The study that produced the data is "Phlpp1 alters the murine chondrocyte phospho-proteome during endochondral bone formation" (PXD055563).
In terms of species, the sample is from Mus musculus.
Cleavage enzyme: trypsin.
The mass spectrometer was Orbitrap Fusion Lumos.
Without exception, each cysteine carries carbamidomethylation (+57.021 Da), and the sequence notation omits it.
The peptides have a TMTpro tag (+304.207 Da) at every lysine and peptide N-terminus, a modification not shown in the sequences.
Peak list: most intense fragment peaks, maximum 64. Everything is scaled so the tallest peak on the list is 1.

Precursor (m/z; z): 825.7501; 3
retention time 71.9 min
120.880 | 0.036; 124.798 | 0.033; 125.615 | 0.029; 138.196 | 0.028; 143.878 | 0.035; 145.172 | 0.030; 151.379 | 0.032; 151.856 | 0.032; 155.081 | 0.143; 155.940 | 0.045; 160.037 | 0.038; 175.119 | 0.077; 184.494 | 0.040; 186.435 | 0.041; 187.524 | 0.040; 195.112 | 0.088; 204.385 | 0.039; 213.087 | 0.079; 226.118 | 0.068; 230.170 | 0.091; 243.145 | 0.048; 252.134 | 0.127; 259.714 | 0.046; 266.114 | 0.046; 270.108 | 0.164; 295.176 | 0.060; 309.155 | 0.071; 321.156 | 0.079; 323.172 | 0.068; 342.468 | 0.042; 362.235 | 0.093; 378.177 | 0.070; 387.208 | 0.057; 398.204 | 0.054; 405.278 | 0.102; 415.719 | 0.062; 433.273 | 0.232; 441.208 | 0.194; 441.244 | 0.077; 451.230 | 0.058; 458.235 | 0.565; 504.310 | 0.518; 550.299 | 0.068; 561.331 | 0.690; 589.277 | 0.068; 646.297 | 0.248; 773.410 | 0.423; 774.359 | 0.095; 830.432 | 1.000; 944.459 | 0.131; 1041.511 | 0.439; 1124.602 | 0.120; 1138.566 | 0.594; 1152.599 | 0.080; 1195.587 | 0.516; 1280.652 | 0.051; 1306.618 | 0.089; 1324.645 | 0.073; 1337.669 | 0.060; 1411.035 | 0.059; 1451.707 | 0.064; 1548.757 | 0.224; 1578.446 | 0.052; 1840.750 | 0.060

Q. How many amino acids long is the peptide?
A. 24 residues long.

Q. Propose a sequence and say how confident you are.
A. GAAGPDGPPGAQGPPGLQGMPGER (almost certain, 99%)

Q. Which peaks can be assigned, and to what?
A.
m/z 175.12: y1
m/z 458.24: y4
m/z 589.28: y5
m/z 646.30: y6
m/z 774.36: y7
m/z 944.46: y9
m/z 1041.51: y10
m/z 1138.57: y11
m/z 1195.59: y12
m/z 1451.71: y15
m/z 1548.76: y16
m/z 362.24: b1
m/z 433.27: b2
m/z 504.31: b3
m/z 561.33: b4
m/z 773.41: b6
m/z 830.43: b7
m/z 1152.60: b11
m/z 1280.65: b12
m/z 1337.67: b13
m/z 441.21: y4-NH3
m/z 1306.62: y13-NH3
m/z 405.28: a2
m/z 1124.60: a11
m/z 155.08: internal-GP
m/z 195.11: internal-PP
m/z 213.09: internal-PD
m/z 226.12: internal-AGP
m/z 252.13: internal-GPP
m/z 270.11: internal-GPD
m/z 309.16: internal-GPPG
m/z 323.17: internal-PPGA
m/z 451.23: internal-PPGAQ
m/z 550.30: internal-PPGLQG

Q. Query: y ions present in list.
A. y1, y4, y5, y6, y7, y9, y10, y11, y12, y15 and y16.